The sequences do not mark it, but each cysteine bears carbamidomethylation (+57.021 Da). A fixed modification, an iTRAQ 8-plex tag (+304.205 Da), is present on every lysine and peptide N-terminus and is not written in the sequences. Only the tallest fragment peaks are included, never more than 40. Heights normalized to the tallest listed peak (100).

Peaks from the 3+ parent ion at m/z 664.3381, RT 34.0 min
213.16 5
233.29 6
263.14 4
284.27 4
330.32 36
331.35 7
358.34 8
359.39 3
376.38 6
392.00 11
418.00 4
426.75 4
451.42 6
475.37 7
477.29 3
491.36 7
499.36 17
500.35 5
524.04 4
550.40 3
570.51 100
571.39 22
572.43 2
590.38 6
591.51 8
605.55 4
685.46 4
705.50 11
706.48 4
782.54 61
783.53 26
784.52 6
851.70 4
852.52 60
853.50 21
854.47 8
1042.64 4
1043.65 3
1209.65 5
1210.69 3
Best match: ADVDM(ox)PPYPDAPVQR (confidence 90%)
Theoretical neutral mass: 1989.9773 Da
Precursor mass error: +7.6 ppm
Intensity explained: 71%
Bonds covered: 10 of 14
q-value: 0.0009
Protein: Tudor domain-containing protein 7 (Tdrd7, Q9R1R4)
Location: 154-168
Peak labels:
y4 499.36
y6 685.46
y7 782.54
y7++ 392.00
y9 1042.64
b1 376.38
b2 491.36
b3 590.38
b4 705.50
b5 852.52
b7++ 524.04
b8 1209.65
b8++ 605.55
y5 or y10++ 570.51
y4 isotope 500.35
b4 isotope 706.48
y7 isotope 783.53
b5 isotope 853.50
y9 isotope 1043.65
b8 isotope 1210.69

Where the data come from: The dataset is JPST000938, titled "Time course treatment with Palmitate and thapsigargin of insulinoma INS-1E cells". Species sampled: Rattus rattus. Experimental condition: material: INS-1E insulinoma cells; strain: INS-1E. The sample was digested using trypsin. The spectra come from LTQ Orbitrap Velos, and fragmentation was by CID. Expect fragment mass errors of up to 0.5 m/z.